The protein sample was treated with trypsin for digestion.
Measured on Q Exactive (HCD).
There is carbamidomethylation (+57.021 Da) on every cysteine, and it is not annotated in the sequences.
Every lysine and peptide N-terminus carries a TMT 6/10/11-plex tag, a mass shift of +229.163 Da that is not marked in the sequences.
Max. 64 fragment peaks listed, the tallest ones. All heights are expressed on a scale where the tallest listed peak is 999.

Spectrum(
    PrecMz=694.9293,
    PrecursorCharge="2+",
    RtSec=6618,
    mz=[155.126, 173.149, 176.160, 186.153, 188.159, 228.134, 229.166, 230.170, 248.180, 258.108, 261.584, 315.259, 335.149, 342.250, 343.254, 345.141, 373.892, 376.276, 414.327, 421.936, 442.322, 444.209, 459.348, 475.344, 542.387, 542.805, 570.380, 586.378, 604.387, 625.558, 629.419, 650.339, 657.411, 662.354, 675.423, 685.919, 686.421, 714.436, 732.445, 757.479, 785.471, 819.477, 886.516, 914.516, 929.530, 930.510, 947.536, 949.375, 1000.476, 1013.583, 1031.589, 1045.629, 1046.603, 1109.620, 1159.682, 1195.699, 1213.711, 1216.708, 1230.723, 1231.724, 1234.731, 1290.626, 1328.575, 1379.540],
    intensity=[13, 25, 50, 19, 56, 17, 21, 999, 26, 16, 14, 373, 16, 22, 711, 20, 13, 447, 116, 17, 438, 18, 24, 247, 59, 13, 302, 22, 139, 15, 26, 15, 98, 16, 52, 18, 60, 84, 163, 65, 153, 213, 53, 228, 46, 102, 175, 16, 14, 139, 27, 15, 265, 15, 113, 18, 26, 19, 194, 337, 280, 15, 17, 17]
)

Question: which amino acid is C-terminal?
Residue: lysine (K).

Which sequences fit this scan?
{"LVQSGAEVK": 0.99}

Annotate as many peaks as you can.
[(228.13, "internal-VQ"), (230.17, "tag ion"), (258.11, "internal-GAE"), (315.26, "a1"), (343.25, "b1"), (345.14, "internal-SGAE"), (376.28, "y1"), (414.33, "a2"), (442.32, "b2"), (475.34, "y2"), (542.39, "a3"), (570.38, "b3"), (586.38, "y3-18"), (604.39, "y3"), (629.42, "a4"), (657.41, "b4"), (675.42, "y4"), (685.92, "prec-18^2+"), (686.42, "prec-17^2+"), (714.44, "b5"), (732.45, "y5"), (757.48, "a6"), (785.47, "b6"), (819.48, "y6"), (886.52, "a7"), (914.52, "b7"), (929.53, "y7-18"), (930.51, "y7-17"), (947.54, "y7"), (1013.58, "b8"), (1046.60, "y8")]

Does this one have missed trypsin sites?
There are none.

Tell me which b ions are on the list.
b1, b2, b3, b4, b5, b6, b7 and b8.

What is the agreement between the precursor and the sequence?
theoretical_mz=694.9293; error=0.0 ppm.

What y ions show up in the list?
y1, y2, y3, y4, y5, y6, y7 and y8.